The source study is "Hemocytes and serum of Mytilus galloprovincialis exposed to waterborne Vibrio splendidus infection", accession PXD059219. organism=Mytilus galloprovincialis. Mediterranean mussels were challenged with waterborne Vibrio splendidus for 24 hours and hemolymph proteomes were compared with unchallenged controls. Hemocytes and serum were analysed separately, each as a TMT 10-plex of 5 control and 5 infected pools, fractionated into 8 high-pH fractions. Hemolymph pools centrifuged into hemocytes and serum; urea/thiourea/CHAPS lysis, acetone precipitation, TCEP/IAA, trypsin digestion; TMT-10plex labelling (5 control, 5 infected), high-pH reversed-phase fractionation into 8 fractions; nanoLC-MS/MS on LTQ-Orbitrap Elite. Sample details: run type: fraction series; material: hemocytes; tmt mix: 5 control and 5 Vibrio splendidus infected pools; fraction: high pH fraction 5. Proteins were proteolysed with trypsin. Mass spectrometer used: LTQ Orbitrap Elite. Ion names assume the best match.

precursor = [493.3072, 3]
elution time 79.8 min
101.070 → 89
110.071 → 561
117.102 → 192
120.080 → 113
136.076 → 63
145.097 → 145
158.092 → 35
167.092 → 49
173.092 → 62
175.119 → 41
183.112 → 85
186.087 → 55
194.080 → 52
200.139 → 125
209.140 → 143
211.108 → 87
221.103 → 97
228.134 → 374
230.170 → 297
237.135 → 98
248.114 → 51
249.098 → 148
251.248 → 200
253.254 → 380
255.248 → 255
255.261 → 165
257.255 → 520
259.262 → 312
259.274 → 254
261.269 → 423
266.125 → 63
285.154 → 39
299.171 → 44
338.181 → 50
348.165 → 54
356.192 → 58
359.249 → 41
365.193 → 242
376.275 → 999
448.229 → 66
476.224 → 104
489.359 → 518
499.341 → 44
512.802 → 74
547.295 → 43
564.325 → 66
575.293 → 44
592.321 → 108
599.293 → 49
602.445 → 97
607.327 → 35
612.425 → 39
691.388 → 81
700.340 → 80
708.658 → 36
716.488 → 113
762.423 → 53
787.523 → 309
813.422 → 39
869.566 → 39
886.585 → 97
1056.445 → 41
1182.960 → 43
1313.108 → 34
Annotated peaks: y_1 (376.28) | y_2 (489.36) | y_3 (602.45) | y_4 (716.49) | y_5 (787.52) | y_6 (886.59) | b_2 (228.13) | b_5 (592.32) | b_6 (691.39) | b_7 (762.42) | y_1-NH3 (359.25) | y_6-NH3 (869.57) | b_2-NH3 (211.11) | b_5-NH3 (575.29) | a_2 (200.14) | a_5 (564.33) | int. VAN (285.15) | int. ANL (299.17) | int. QVQ (356.19) | int. VQH (365.19) | imm(Q) (101.07) | imm(H) (110.07) | intact tag (230.17)
Assignment: VQVQHVANLIK(tmt)
Reliability: confident
Modified residues: a TMT 6/10/11-plex tag on K11
Elemental formula: C64[13C]4H117N18[15N]O17
Calculated mass: 1476.8979 Da
Share of listed intensity explained: 48%
Bond coverage: 7 of 10
From protein: 26S proteasome regulatory subunit N6 (MGAL_10B067305, A0A8B6CCJ8)
Protein positions: 341-351
Organism: Mytilus galloprovincialis
Observed mass: 1476.900 Da